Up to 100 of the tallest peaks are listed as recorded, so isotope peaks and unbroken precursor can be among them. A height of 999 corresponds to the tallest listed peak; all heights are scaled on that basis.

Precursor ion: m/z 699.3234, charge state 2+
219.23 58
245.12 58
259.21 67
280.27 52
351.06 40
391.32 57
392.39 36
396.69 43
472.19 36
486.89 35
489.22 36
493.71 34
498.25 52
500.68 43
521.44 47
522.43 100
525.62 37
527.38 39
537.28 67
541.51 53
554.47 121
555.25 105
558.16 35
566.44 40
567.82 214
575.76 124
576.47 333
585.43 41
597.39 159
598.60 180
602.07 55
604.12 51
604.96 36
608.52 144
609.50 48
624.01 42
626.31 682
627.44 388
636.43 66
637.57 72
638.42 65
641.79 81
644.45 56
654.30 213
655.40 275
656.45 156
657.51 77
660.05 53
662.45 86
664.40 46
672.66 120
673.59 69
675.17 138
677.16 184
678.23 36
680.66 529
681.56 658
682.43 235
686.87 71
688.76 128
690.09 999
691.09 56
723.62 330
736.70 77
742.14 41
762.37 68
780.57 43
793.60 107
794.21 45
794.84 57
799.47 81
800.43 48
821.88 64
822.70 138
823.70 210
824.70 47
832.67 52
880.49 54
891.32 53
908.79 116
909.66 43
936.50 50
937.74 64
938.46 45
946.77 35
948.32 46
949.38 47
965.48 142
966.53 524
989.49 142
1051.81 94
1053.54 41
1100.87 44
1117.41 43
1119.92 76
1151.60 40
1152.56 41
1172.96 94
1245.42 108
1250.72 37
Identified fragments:
ion	m/z
precursor-H2O++	690.09
y9	966.53
y11++	576.47
y6	723.62
b10	989.49
b7	675.17
b12	1245.42
y4	522.43
y12++	641.79
b8	762.37
y5	636.43
a2	219.23
y3-H2O	391.32
b6	604.12
b11	1117.41
y11	1151.60
b5-NH3	472.19
b5	489.22
Likeliest peptide: DMGQGDASNLQQK(+6.02)
ID confidence: 99%
Modifications: a heavy SILAC label on K13 | Monoisotopic mass: 1396.6348 Da | Mass error: -1.8 ppm | Explained intensity: 28% | Cleavages seen: 11 of 12 | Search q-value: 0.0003 | From protein: Large neutral amino acids transporter small subunit 1 (Slc7a5, Q9Z127) | Position in protein: 223-235 | Measured neutral mass: 1396.632 Da

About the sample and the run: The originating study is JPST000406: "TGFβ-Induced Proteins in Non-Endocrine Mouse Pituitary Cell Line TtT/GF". The sample was taken from Mus musculus. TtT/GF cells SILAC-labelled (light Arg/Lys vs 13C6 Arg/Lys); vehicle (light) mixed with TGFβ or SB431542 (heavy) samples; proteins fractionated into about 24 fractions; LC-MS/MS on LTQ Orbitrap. The sample: strain: TtT/GF; material: cultured cells; silac mix: vehicle (light) and TGFβ (heavy); fraction: fraction 1. Proteins were subjected to digestion with trypsin. Spectra from LTQ Orbitrap. Fragments were measured at unit resolution, so match them within 0.5 m/z.